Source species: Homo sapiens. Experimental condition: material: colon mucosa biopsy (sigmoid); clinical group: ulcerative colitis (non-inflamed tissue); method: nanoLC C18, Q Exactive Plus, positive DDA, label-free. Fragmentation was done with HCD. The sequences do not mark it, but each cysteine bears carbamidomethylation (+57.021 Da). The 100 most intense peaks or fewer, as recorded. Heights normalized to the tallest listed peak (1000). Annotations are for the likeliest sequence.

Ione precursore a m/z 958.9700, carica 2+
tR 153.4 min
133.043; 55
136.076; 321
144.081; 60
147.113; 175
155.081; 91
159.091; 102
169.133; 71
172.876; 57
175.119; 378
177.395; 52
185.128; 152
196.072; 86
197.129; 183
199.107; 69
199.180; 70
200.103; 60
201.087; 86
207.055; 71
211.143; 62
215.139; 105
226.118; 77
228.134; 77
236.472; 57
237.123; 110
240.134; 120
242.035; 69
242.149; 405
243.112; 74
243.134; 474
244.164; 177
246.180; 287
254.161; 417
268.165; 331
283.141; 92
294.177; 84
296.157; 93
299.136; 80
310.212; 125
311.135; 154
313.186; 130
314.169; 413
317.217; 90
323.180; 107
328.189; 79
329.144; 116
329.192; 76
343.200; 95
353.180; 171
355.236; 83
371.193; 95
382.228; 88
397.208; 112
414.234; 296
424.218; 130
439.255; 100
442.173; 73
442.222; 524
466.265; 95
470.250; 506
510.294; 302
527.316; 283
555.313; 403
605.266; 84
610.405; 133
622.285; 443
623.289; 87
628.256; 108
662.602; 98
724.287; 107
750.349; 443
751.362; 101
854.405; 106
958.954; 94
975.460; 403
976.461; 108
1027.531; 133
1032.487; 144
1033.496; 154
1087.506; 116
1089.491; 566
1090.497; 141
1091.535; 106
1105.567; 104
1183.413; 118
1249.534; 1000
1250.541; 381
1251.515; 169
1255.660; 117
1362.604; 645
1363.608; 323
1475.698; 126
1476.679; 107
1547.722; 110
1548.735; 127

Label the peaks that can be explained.
| m/z | ion |
|---|---|
| 246.180 | y2 |
| 622.285 | y5 |
| 750.349 | y7 |
| 975.460 | y9 |
| 1032.487 | y10 |
| 1089.491 | y11 |
| 1249.534 | y12 |
| 1362.604 | y13 |
| 1475.698 | y14 |
| 242.149 | b3 |
| 371.193 | b4 |
| 442.222 | b5 |
| 555.313 | b6 |
| 605.266 | y5-NH3 |
| 353.180 | b4-H2O |
| 424.218 | b5-H2O |
| 343.200 | a4 |
| 414.234 | a5 |
| 527.316 | a6 |
| 283.141 | GPQ internal |
| 296.157 | ALE-H2O internal |
| 314.169 | ALE internal |
| 133.043 | imm(C(cam)) |
| 623.289 | y5 isotope |
| 976.461 | y9 isotope |
| 1033.496 | y10 isotope |
| 1090.497 | y11 isotope |
| 1250.541 | y12 isotope |
| 1363.608 | y13 isotope |

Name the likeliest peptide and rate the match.
#1 GALEALLCGGPQGACSEKV, 90%

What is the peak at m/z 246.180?
m/z 246.180 is y2: the last 2 residues (KV), charge 1+.

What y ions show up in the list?
y2, y5, y7, y9, y10, y11, y12, y13 and y14.